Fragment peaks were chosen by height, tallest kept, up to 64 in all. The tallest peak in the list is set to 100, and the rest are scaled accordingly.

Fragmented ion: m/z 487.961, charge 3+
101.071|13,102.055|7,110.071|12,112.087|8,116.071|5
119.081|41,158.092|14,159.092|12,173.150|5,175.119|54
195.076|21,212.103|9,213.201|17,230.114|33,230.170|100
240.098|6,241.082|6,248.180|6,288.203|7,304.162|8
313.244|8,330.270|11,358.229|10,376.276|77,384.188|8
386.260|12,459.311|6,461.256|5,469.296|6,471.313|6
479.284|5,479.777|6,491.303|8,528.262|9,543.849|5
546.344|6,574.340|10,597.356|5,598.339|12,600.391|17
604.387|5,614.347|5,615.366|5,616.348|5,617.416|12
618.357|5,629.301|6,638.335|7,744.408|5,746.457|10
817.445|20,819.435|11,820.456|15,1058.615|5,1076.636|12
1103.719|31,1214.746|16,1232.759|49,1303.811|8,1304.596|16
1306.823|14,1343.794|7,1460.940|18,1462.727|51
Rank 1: TQEK[+229.1629]EQIK[+229.1629]
Reliability: 99%
Chemical formula: C58[13C]8H114N14[15N]2O20
Theoretical neutral mass: 1460.8604 Da
Source protein: Keratin, type II cytoskeletal 8 (KRT8, P05787)
Species: Homo sapiens
Observed mass: 1460.861 Da
Order taken from the database: T1-Q2, Q6-I7
Assigned peaks:
101.071|13 [immonium Q],102.055|7 [immonium E],110.071|12 [unknown],112.087|8 [unknown],116.071|5 [unknown]
119.081|41 [unknown],158.092|14 [unknown],159.092|12 [unknown],173.150|5 [unknown],175.119|54 [unknown]
195.076|21 [unknown],212.103|9 [b2-H2O],213.201|17 [unknown],230.114|33 [b2],230.170|100 [intact tag]
240.098|6 [unknown],241.082|6 [unknown],248.180|6 [unknown],288.203|7 [unknown],304.162|8 [unknown]
313.244|8 [unknown],330.270|11 [unknown],358.229|10 [unknown],376.276|77 [y1],384.188|8 [unknown]
386.260|12 [unknown],459.311|6 [unknown],461.256|5 [unknown],469.296|6 [unknown],471.313|6 [unknown]
479.284|5 [unknown],479.777|6 [unknown],491.303|8 [unknown],528.262|9 [unknown],543.849|5 [y5-NH3²⁺]
546.344|6 [unknown],574.340|10 [unknown],597.356|5 [int(QEK[+229.1629]-H2O)],598.339|12 [int(EK[+229.1629]E-H2O)],600.391|17 [y3-NH3]
604.387|5 [unknown],614.347|5 [unknown],615.366|5 [int(QEK[+229.1629])],616.348|5 [int(EK[+229.1629]E)],617.416|12 [y3]
618.357|5 [unknown],629.301|6 [unknown],638.335|7 [unknown],744.408|5 [int(QEK[+229.1629]E)],746.457|10 [y4]
817.445|20 [unknown],819.435|11 [unknown],820.456|15 [unknown],1058.615|5 [unknown],1076.636|12 [unknown]
1103.719|31 [y5],1214.746|16 [y6-H2O],1232.759|49 [y6],1303.811|8 [unknown],1304.596|16 [unknown]
1306.823|14 [unknown],1343.794|7 [y7-NH3],1460.940|18 [unknown],1462.727|51 [unknown]

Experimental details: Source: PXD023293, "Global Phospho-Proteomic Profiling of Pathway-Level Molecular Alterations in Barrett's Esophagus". Species: Homo sapiens. The sample: material: esophageal biopsy; multiplexed: Barrett's esophagus, paired adjacent normal and non-Barrett's control biopsies. Enzyme used for proteolysis: trypsin. Source instrument: Q Exactive HF-X. Fragment m/z values are singly charged equivalents where a charge could be assigned, and as recorded otherwise.